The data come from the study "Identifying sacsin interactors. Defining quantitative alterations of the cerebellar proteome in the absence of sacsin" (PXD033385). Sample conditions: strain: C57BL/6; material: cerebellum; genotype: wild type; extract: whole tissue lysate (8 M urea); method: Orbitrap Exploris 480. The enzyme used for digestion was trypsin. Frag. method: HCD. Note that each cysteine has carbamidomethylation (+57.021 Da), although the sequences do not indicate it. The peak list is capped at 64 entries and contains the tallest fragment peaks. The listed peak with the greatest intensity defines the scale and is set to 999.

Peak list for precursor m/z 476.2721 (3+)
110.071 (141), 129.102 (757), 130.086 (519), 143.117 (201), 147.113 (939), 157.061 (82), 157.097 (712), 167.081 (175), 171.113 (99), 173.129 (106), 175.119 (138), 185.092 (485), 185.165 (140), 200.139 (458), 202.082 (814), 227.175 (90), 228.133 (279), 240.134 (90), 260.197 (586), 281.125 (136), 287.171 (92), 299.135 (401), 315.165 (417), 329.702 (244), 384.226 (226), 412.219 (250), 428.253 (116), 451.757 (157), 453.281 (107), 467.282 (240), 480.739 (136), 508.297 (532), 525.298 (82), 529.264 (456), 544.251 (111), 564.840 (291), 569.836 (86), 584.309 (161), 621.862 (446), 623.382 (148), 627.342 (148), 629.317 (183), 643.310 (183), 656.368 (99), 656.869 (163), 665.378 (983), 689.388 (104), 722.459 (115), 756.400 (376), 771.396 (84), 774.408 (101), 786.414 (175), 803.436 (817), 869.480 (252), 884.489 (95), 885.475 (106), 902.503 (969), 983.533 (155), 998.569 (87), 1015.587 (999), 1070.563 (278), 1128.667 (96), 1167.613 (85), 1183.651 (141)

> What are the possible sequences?
PSNILVNSRGEIK, 99%

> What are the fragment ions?
129.102 (y1-H2O) | 130.086 (y1-NH3) | 147.113 (y1) | 157.097 (a2) | 167.081 (b2-H2O) | 185.092 (b2) | 200.139 (internal NI-CO) | 202.082 (internal SN) | 227.175 (internal IL) | 228.133 (internal NI) | 260.197 (y2) | 281.125 (b3-H2O) | 299.135 (b3) | 315.165 (internal SNI) | 384.226 (a4) | 412.219 (b4) | 428.253 (y4-H2O) | 451.757 (y8++) | 508.297 (y9++) | 525.298 (b5) | 564.840 (y10++) | 584.309 (b11++) | 621.862 (y11++) | 656.368 (y12-H2O++) | 656.869 (y12-NH3++) | 665.378 (y12++) | 689.388 (y6) | 786.414 (y7-NH3) | 803.436 (y7) | 884.489 (y8-H2O) | 885.475 (y8-NH3) | 902.503 (y8) | 998.569 (y9-NH3) | 1015.587 (y9) | 1128.667 (y10) | 1167.613 (b11)

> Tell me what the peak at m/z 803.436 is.
Peak m/z 803.436 -> y7: the last 7 residues (NSRGEIK), charge 1+.

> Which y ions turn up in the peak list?
y1, y2, y6, y7, y8, y9, y10, y11 and y12.

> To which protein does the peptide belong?
Dual specificity mitogen-activated protein kinase kinase 1 (MAP2K1, Q02750, Homo sapiens), residues 193 to 205 (other genes whose proteins hold it: 3).